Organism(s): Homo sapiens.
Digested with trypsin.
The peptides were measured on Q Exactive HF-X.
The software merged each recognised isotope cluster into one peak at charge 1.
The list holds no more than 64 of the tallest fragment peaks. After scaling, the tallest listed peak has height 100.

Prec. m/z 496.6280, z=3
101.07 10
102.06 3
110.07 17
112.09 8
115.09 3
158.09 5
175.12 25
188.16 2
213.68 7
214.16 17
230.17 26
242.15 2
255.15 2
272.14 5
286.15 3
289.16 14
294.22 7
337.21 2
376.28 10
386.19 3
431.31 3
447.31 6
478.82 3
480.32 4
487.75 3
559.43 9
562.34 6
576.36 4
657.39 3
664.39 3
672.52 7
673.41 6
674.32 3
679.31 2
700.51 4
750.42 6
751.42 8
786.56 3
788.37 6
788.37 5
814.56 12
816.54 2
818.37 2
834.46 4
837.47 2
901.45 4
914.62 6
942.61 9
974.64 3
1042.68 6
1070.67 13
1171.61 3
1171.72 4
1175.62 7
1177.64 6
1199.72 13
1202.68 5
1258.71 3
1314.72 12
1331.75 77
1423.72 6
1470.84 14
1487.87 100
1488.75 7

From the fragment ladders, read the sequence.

Given a precursor m/z of 496.6280 and a charge of 3+, the neutral mass equals 1486.862 Da.

The y series is read from the C-terminus and starts from water plus a proton (19.018):
y1 175.12: +156.10 = R
y2 289.16: +114.04 = N
y ion 674.32: +385.16 = a stretch that the mass alone does not identify
y ion 788.37: +114.05 = N
y ion 901.45: +113.08 = L/I
Remaining mass between the last y ion and MH+: 586.42 = K(+229.16) with the terminal +229.16

Reading from the N-terminal end, the b series starts at a proton (1.007):
b2 700.51: +699.50 = a mass that would fit K(+229.16) + L/I, after taking off the terminal +229.16
b3 814.56: +114.05 = N
b4 942.61: +128.05 = Q
b5 1070.67: +128.06 = Q
b6 1199.72: +129.05 = E
Mass difference, last b ion to MH+ minus H2O: 270.14 = a mass that would fit N + R

The matched sequence, (+229.16)-K(+229.16)LNQQENR, has a theoretical mass of 1486.862 Da. Telling L from I takes more than these masses.

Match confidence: 99%
Peak identities:
1487.87 → prec
230.17 → cleaved tag
175.12 → y1
289.16 → y2
1070.67 → b5
1199.72 → b6
814.56 → b3
101.07 → immonium Q
559.43 → a1
942.61 → b4
112.09 → immonium R-NH3
672.52 → a2
294.22 → b1²⁺
1042.68 → a5
914.62 → a4
788.37 → y6
158.09 → y1-NH3
272.14 → y2-NH3
1171.72 → a6
700.51 → b2
901.45 → y7
102.06 → immonium E
657.39 → b7²⁺
674.32 → y5
786.56 → a3